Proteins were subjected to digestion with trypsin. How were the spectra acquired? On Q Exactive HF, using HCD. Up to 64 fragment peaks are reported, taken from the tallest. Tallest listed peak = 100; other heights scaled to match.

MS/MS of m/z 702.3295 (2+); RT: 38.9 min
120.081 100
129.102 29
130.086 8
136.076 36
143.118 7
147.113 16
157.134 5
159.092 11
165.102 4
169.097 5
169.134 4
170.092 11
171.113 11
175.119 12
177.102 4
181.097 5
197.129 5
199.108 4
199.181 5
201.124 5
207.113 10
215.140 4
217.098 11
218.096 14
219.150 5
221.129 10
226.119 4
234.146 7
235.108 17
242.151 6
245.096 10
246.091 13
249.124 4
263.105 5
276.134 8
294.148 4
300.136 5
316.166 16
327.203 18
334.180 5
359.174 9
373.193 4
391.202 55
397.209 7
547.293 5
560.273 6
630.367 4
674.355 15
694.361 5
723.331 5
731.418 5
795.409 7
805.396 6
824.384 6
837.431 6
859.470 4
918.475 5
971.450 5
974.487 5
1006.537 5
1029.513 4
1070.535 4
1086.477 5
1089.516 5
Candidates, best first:
#1 LGFDFTYYYSK [99%]
Modified residues: none
Formula: C70H90N12O19
Mass error: -0.1 ppm
Ions assigned: 147.113 = y1 +K, 234.146 = y2 +S, 397.209 = y3 +Y, 560.273 = y4 +Y, 723.331 = y5 +Y, 824.384 = y6 +T, 971.450 = y7 +F, 1086.477 = y8 +D, 171.113 = b2 +LG, 129.102 = y1-18, 130.086 = y1-17, 143.118 = a2, 120.081 = Imm-F, 136.076 = Imm-Y